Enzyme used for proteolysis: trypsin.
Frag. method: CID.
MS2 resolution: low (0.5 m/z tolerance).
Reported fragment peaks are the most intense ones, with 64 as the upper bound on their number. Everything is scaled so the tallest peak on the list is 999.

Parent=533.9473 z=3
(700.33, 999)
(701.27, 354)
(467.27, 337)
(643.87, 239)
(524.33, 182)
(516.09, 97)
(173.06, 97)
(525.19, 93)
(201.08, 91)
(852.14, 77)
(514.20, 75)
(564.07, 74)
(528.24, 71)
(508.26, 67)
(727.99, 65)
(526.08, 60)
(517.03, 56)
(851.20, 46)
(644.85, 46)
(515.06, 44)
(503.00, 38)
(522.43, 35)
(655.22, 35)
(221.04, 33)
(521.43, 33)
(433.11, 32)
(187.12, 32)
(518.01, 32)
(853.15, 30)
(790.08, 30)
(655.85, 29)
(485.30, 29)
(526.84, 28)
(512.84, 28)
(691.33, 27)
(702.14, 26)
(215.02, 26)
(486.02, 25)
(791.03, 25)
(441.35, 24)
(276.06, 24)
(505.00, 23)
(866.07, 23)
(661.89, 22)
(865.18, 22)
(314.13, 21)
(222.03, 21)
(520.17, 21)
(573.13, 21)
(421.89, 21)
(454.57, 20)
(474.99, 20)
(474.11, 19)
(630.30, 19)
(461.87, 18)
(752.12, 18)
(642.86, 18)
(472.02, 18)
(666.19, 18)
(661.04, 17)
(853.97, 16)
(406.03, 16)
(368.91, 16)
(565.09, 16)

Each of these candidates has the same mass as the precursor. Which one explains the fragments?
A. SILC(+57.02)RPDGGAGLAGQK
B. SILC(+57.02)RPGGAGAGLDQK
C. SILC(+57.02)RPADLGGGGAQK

Chosen: A (SILC(+57.02)RPDGGAGLAGQK). Matched b and y ions: 14 for A, 10 for B and 10 for C.

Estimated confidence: 0.99
Assignments:
- 173.06: a2
- 201.08: b2
- 467.27: y14^3+
- 514.20: b10^2+
- 516.09: y5
- 573.13: y6
- 643.87: y13^2+
- 700.33: y14^2+